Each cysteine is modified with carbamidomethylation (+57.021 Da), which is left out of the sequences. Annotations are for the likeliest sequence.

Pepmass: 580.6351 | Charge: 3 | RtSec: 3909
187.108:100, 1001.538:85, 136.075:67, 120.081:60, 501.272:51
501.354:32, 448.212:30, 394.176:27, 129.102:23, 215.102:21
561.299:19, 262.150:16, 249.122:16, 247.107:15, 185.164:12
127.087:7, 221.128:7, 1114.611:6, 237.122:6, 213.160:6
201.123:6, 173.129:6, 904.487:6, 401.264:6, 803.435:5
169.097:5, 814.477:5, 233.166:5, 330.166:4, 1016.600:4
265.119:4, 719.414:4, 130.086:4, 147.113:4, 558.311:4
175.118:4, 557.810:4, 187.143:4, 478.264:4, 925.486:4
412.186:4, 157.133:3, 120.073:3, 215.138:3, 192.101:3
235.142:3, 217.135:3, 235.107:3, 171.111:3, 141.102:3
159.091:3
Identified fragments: 175.118 [y_1], 262.150 [y_2], 448.212 [y_4], 561.299 [y_5], 803.435 [y_6], 904.487 [y_7], 1001.538 [y_8], 501.272 [y_8²⁺], 1114.611 [y_9], 557.810 [y_9²⁺], 215.102 [b_2], 187.108 [a_2], 171.111 [LG internal], 221.128 [TF-CO internal], 237.122 [YT-CO internal], 247.107 [YT-H2O internal], 249.122 [TF internal], 265.119 [YT internal], 394.176 [YTF-H2O internal], 412.186 [YTF internal], 120.081 [Imm-F], 136.075 [Imm-Y], 558.311 [y_9²⁺ M+1]
Interpretation: DVYTFLPTK[GG]LGESR (99%)
Formula: C78H122N20O25
Precursor mass error: -3.2 ppm
Share of listed intensity explained: 76%
Backbone bonds with an ion: 9 of 13
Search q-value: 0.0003
Measured neutral mass: 1738.883 Da
Order not shown by the fragments: D1-V2, Y3-F5, G11-E12

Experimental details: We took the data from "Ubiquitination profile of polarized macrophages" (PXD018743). Taxon: Mus musculus. Sample details: material: macrophages; treatment: interleukin-4; extract: K-ε-GG ubiquitin remnant peptide enrichment. Proteolysis was carried out with trypsin. How were the spectra acquired? On Q Exactive, using HCD.